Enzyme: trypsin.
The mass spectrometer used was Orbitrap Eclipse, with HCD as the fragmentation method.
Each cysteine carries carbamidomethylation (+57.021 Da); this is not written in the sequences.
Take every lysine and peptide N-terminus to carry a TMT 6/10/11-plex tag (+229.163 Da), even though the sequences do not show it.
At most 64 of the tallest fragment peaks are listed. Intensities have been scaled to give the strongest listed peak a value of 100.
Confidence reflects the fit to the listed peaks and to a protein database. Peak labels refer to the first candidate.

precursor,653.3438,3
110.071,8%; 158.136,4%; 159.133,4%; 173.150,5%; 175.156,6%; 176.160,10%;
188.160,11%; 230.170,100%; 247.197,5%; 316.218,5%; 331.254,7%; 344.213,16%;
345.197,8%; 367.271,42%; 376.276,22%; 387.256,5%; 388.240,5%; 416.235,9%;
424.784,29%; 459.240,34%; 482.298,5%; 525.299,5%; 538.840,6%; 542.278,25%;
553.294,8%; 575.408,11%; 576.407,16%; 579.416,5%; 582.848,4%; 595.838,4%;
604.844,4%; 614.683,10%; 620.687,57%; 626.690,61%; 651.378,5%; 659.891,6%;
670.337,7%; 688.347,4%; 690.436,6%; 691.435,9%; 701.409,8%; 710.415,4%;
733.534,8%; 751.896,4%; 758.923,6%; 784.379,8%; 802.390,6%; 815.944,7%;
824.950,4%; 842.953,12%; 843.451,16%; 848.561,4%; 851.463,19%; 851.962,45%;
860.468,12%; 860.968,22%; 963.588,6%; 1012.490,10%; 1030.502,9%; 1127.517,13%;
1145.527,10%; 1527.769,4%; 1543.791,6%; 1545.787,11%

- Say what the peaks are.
  376.276 y1 +K; 733.534 y2 +K; 367.271 y2^2+; 848.561 y3 +D; 424.784 y3^2+; 963.588 y4 +D; 482.298 y4^2+; 538.840 y5^2+ +L; 659.891 y7^2+ +QN; 344.213 b1 +N; 459.240 b2 +D; 651.378 y7-NH3^2+; 701.409 y8-H3PO4^2+; 758.923 y9-H3PO4^2+; 542.278 b3-H3PO4; 670.337 b4-H3PO4; 784.379 b5-H3PO4; 1012.490 b7-H3PO4; 1127.517 b8-H3PO4; 316.218 a1; 620.687 precursor-H3PO4^3+; 230.170 intact tag

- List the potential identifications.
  {"NDT(ph)QNLDDKK": "very strong, 99%"}

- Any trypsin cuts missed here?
  Uncut after K9; total 1.